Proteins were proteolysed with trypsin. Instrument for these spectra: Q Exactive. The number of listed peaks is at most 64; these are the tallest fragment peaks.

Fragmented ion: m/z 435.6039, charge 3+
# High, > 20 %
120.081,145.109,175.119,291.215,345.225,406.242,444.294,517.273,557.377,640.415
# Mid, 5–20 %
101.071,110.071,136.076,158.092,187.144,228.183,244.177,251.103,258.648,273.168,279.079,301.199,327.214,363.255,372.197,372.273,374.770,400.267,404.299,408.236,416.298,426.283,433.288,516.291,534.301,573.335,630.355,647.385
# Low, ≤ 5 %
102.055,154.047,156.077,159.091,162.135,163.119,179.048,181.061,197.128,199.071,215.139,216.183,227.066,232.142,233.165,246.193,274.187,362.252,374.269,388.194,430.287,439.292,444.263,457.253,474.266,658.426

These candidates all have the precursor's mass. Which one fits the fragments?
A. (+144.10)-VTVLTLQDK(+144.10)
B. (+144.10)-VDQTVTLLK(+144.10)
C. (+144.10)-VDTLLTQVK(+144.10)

Choice A, (+144.10)-VTVLTLQDK(+144.10). How many b and y ions does each candidate match? 9 for A, 3 for B and 3 for C.

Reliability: very high, 99%
What each peak is: 291.215 y1, 444.294 b3, 517.273 y3-NH3, 406.242 y2, 345.225 b2, 640.415 b5-H2O, 145.109 cleaved tag, 557.377 b4, 534.301 y3, 416.298 a3, 426.283 b3-H2O, 244.177 b1, 187.144 internal-LT-CO, 516.291 y3-H2O, 327.214 b2-H2O, 258.648 y3-H2O²⁺, 647.385 y4, 101.071 Imm-Q, 630.355 y4-NH3, 216.183 a1, 658.426 b5, 215.139 internal-LT, 197.128 internal-LT-H2O, 274.187 y1-NH3